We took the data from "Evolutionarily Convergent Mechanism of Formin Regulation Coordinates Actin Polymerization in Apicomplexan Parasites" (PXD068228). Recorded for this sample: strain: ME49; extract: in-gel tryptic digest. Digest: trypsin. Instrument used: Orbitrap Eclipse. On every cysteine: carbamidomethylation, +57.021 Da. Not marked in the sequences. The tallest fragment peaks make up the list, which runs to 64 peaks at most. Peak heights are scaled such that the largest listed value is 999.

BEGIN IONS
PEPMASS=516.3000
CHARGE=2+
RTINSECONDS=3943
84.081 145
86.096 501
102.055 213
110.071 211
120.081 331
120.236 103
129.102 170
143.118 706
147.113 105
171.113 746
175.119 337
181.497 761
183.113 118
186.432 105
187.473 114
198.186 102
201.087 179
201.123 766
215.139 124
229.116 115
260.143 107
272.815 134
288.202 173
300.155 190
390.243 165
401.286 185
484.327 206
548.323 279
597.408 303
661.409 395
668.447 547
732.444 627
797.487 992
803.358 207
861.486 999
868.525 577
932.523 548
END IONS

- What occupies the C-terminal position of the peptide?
  Arginine, symbol R.

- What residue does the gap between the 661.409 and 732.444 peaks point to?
  The distance between the peaks is 71.035, which fits the residue mass of alanine (A), 71.037.

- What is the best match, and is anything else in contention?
  VAEALM[Oxidation]LLR
Confidence in the match: 99%

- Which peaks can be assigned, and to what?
  861.486 [y(7)], 797.487 [y(7)-CH4SO], 171.113 [b(2)], 143.118 [a(2)], 732.444 [y(6)], 868.525 [y(8)-CH4SO], 932.523 [y(8)], 668.447 [y(6)-CH4SO], 86.096 [imm L/I], 661.409 [y(5)], 175.119 [y(1)], 597.408 [y(5)-CH4SO], 548.323 [y(4)], 102.055 [imm E], 484.327 [y(4)-CH4SO], 300.155 [b(3)], 401.286 [y(3)], 201.087 [int(AE)], 288.202 [y(2)]